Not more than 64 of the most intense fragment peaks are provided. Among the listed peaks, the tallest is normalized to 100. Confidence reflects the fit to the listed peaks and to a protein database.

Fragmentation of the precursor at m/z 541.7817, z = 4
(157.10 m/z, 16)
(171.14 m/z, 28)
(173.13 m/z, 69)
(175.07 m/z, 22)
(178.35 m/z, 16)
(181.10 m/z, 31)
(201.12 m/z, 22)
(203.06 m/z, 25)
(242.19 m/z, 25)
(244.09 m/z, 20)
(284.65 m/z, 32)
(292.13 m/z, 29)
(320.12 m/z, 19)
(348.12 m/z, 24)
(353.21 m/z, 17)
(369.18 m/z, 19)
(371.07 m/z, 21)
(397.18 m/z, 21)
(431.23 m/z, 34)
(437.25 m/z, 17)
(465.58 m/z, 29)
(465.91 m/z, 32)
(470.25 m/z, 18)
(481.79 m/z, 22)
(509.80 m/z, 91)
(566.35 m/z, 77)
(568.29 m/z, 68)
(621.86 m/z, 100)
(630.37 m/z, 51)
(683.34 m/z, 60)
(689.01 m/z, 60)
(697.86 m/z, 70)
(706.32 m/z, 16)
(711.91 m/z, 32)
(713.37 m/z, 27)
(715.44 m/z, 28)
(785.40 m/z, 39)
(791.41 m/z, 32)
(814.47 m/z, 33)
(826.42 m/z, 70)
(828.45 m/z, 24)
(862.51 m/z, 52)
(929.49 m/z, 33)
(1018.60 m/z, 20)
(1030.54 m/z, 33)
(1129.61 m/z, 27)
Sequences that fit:
1. VGNELAWHQVTTFLHQQR, confident
Modifications: none
Calculated monoisotopic mass: 2163.0974 Da
Precursor mass error: +0.1 ppm
Matched intensity: 32%
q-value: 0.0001
Source protein: MaoC-like dehydratase (MSMEI_0364, I7F5F7)
Measured neutral mass: 2163.098 Da
Stretches of unproven order: N3-L5, A6-W7, H8-Q9, F13-L14, Q16-R18
Fragment assignments:
157.10 b2
284.65 y4^2
431.23 y3
465.58 y11^3
465.91 y11^3 iso1
568.29 y4
689.01 y17^3
697.86 y11^2
826.42 y13^2
828.45 y6
929.49 y7
1030.54 y8
1129.61 y9

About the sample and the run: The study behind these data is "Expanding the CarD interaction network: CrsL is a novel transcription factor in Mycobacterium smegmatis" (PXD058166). The sample under study is from Mycolicibacterium smegmatis. Recorded for this sample: material: cells; genotype: ApeB-FLAG; treatment: anhydrotetracycline induction; dose: 10 ng/mL anhydrotetracycline; time: stationary phase (24 h); medium: Middlebrook 7H9 with 0.2% glycerol and 0.05% Tween 80; extract: anti-FLAG immunoprecipitation eluate. Digestion of the proteins employed trypsin. Instrument: Orbitrap Fusion Lumos; fragmentation: HCD.